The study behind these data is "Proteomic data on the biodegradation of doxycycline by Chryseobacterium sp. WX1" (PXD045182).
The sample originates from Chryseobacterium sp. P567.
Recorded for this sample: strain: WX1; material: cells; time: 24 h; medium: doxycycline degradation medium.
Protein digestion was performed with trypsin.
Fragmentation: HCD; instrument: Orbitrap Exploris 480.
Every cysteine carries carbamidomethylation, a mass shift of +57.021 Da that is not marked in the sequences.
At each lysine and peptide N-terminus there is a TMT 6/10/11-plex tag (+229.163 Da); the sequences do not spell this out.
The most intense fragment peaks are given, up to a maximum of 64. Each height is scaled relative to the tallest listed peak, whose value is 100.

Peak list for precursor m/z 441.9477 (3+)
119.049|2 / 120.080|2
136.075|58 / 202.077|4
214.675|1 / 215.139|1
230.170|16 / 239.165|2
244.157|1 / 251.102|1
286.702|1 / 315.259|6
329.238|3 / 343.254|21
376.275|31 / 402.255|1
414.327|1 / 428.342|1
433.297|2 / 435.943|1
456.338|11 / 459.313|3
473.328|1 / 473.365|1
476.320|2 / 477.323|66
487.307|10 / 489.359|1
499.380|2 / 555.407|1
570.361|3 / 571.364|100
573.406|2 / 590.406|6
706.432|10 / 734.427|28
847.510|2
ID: LIDYLTK, probability 0.99
Modified residues: only the fixed ones; Intensity explained: 90%; Cleavages seen: 6 of 6; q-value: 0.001; From protein: Lipoprotein (EU348_04335, A0A411DJB2); Location: 110-116; Order not shown by the fragments: none
Peaks accounted for: 136.08 immonium Y, 215.14 internal-LT, 230.17 tag ion, 239.17 y2^2, 286.70 y3-18^2, 315.26 a1, 343.25 b1, 376.28 y1, 428.34 a2, 435.94 precursor-18^3, 456.34 b2, 459.31 y2-18, 477.32 y2, 571.36 b3, 590.41 y3, 706.43 a4, 734.43 b4, 847.51 b5